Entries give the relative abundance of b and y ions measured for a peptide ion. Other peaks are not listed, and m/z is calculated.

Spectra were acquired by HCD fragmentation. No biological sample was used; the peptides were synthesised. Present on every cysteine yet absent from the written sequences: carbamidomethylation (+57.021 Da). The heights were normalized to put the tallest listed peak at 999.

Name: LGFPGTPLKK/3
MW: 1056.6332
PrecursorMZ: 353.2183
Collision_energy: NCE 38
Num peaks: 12
147.1128 999 y(1)
171.1128 287 b(2)
243.1759 100 y(4)(2+)
275.2078 913 y(2)
318.1812 181 b(3)
370.7369 137 y(7)(2+)
388.2918 248 y(3)
444.2711 124 y(8)(2+)
485.3446 838 y(4)
586.3923 119 y(5)
643.4138 319 y(6)
740.4665 165 y(7)

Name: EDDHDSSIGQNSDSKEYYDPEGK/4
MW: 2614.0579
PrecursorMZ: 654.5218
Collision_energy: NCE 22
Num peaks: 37
204.1343 59 y(2)
215.6185 17 y(4)(2+)
273.1319 11 y(5)(2+)
354.6636 38 y(6)(2+)
393.6305 27 b(7)(2+)
430.2296 246 y(4)
450.1725 69 b(8)(2+)
478.6832 107 b(9)(2+)
511.2231 58 y(13)(3+)
542.7125 161 b(10)(2+)
545.2566 100 y(5)
553.9093 150 y(14)(3+)
572.9164 306 y(15)(3+)
582.2346 33 b(16)(3+)
599.7340 134 b(11)(2+)
608.2800 97 y(10)(2+)
610.6111 116 y(16)(3+)
636.5891 13 b(17)(3+)
643.2500 96 b(12)(2+)
665.7935 243 y(11)(2+)
699.2216 27 b(6)
700.7635 25 b(13)(2+)
708.3199 143 y(6)
709.3095 494 y(12)(2+)
729.2858 21 b(19)(3+)
766.3310 999 y(13)(2+)
786.2537 393 b(7)
791.0034 27 y(21)(3+)
830.3603 206 y(14)(2+)
858.8710 855 y(15)(2+)
871.3832 33 y(7)
872.8483 64 b(16)(2+)
899.3377 236 b(8)
915.4130 23 y(16)(2+)
954.3799 51 b(17)(2+)
956.3592 104 b(9)
1084.4177 57 b(10)

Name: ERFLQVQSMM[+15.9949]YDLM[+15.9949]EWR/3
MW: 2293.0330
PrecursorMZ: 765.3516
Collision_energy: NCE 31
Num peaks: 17
175.1190 324 y(1)
337.6847 96 b(5)(2+)
361.1983 482 y(2)
387.2189 78 b(6)(2+)
490.2408 110 y(3)
546.3035 364 b(4)
637.2762 297 y(4)
674.3621 999 b(5)
750.3604 399 y(5)
773.4304 741 b(6)
865.3873 595 y(6)
901.4890 717 b(7)
988.5211 342 b(8)
1028.4506 640 y(7)
1119.5615 358 b(9)
1175.4860 120 y(8)
1266.5969 108 b(10)

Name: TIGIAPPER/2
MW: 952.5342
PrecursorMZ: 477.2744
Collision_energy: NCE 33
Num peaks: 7
175.1190 220 y(1)
215.1390 210 b(2)
272.1605 222 b(3)
498.2671 315 y(4)
569.3042 403 y(5)
682.3882 51 y(6)
739.4097 999 y(7)

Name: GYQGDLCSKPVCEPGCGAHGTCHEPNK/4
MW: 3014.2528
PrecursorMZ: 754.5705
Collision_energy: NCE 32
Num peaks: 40
147.1128 123 y(1)
221.0921 439 b(2)
244.1292 45 y(4)(2+)
261.1557 100 y(2)
349.1506 167 b(3)
358.2085 999 y(3)
406.1721 36 b(4)
487.2511 60 y(4)
507.8822 42 y(14)(3+)
540.2380 121 y(9)(2+)
604.2673 81 y(11)(2+)
624.3100 69 y(5)
634.2831 48 b(6)
684.2826 65 y(12)(2+)
712.3120 66 y(19)(3+)
712.7933 92 y(13)(2+)
741.3227 65 y(20)(3+)
761.3197 950 y(14)(2+)
784.3406 44 y(6)
794.3138 33 b(7)
794.6663 215 y(21)(3+)
825.8410 113 y(15)(2+)
832.3610 195 y(22)(3+)
870.7032 84 y(23)(3+)
885.3883 85 y(7)
889.7104 476 y(24)(3+)
905.8563 220 y(16)(2+)
932.3966 94 y(25)(3+)
933.3844 154 b(17)(2+)
942.4098 230 y(8)
955.3906 90 y(17)(2+)
1003.9169 912 y(18)(2+)
1067.9644 59 y(19)(2+)
1079.4688 160 y(9)
1111.4805 89 y(20)(2+)
1150.5059 43 y(10)
1191.4957 63 y(21)(2+)
1207.5272 43 y(11)
1521.6322 121 y(14)
1650.6748 88 y(15)

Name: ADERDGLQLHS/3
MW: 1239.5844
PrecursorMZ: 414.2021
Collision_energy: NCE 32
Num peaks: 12
106.0499 33 y(1)
187.0713 232 b(2)
243.1088 999 y(2)
356.1928 197 y(3)
463.2462 40 y(8)(2+)
472.2150 122 b(4)
484.2514 173 y(4)
527.7675 147 y(9)(2+)
585.2809 215 y(10)(2+)
587.2420 37 b(5)
644.2634 360 b(6)
654.3569 118 y(6)

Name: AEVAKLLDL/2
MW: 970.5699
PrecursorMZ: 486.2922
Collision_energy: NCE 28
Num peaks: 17
132.1019 199 y(1)
201.0870 999 b(2)
247.1288 254 y(2)
300.1554 128 b(3)
360.2129 14 y(3)
371.1925 44 b(4)
386.2524 63 y(7)(2+)
420.7449 10 b(8)(2+)
473.2970 35 y(4)
499.2875 29 b(5)
601.3920 210 y(5)
612.3715 121 b(6)
672.4291 626 y(6)
725.4556 130 b(7)
771.4974 806 y(7)
840.4825 181 b(8)
900.5400 34 y(8)

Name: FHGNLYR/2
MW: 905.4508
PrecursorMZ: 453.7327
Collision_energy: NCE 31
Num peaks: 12
175.1190 90 y(1)
285.1346 415 b(2)
338.1823 22 y(2)
342.1561 25 b(3)
380.1985 919 y(6)(2+)
451.2664 24 y(3)
456.1990 8 b(4)
565.3093 67 y(4)
569.2831 19 b(5)
622.3307 999 y(5)
732.3464 6 b(6)
759.3896 50 y(6)

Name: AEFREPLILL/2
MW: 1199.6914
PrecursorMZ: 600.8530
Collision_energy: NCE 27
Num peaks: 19
132.1019 59 y(1)
201.0870 23 b(2)
245.1860 500 y(2)
317.1532 2 b(5)(2+)
348.1554 1 b(3)
358.2700 17 y(3)
365.6796 12 b(6)(2+)
422.2216 77 b(7)(2+)
478.7636 185 b(8)(2+)
504.2565 16 b(4)
535.3057 75 b(9)(2+)
568.4069 9 y(5)
633.2991 31 b(5)
730.3519 11 b(6)
843.4359 375 b(7)
853.5505 5 y(7)
956.5200 999 b(8)
1000.6190 21 y(8)
1069.6040 119 b(9)

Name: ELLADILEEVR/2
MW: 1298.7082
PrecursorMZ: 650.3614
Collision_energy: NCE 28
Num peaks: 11
175.1190 247 y(1)
243.1339 778 b(2)
356.2180 290 b(3)
403.2299 134 y(3)
532.2725 377 y(4)
645.3566 847 y(5)
758.4407 414 y(6)
873.4677 947 y(7)
897.4928 253 b(8)
944.5048 999 y(8)
1057.5887 754 y(9)

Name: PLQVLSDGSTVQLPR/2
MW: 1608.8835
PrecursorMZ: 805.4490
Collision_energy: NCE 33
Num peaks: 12
175.1190 406 y(1)
211.1441 543 b(2)
272.1717 336 y(2)
339.2027 999 b(3)
438.2711 383 b(4)
513.3143 114 y(4)
857.4839 448 y(8)
972.5109 271 y(9)
1059.5430 894 y(10)
1172.6270 629 y(11)
1271.6954 389 y(12)
1399.7540 216 y(13)

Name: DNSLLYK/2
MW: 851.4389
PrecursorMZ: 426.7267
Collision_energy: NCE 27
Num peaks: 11
147.1128 653 y(1)
230.0771 412 b(2)
310.1761 920 y(2)
317.1092 113 b(3)
369.2133 11 y(6)(2+)
423.2602 769 y(3)
430.1932 41 b(4)
536.3442 268 y(4)
543.2773 12 b(5)
623.3763 999 y(5)
737.4192 75 y(6)